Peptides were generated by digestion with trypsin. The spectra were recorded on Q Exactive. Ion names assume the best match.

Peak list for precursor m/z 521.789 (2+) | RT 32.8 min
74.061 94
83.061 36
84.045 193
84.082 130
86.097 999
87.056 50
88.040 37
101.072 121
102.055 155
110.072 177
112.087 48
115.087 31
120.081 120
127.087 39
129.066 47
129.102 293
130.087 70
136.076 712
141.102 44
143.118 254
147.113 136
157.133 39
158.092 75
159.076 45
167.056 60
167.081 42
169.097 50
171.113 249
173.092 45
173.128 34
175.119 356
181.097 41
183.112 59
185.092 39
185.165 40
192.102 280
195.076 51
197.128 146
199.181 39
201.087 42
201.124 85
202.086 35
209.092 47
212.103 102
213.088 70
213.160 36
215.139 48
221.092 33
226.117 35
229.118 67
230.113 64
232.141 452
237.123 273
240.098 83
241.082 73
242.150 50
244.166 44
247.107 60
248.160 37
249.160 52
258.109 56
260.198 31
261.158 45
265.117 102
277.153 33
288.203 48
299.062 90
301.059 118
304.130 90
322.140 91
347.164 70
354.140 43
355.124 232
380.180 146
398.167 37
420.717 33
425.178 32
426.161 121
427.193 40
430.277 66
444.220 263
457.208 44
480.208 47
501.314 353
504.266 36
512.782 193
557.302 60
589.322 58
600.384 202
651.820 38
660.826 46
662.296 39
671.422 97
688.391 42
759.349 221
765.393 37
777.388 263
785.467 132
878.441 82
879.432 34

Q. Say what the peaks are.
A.
- 175.119: y1 +R
- 288.203: y2 +L
- 430.277: y4 +AA
- 501.314: y5 +A
- 600.384: y6 +V
- 671.422: y7 +A
- 785.467: y8 +N
- 258.109: b2 +QE
- 158.092: y1-17
- 240.098: b2-18
- 241.082: b2-17
- 354.140: b3-18
- 355.124: b3-17
- 425.178: b4-18
- 426.161: b4-17
- 101.072: a1
- 230.113: a2
- 512.782: parent-18^2
- 242.150: AVA internal
- 84.045: imm(E-18)
- 86.097: imm(L/I)
- 87.056: imm(N)
- 102.055: imm(E)
- 112.087: imm(R-17)

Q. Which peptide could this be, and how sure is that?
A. QENAVAAALR
Posterior probability: 90%
Alternative assignments: nothing close
Likely interfering peptide: YTGYLPDGR, charge 2, m/z 521.25; its peaks: y2 232.141, b2 265.117, b3 322.140, y4 444.220, y5 557.302, y7 777.388, y8 878.441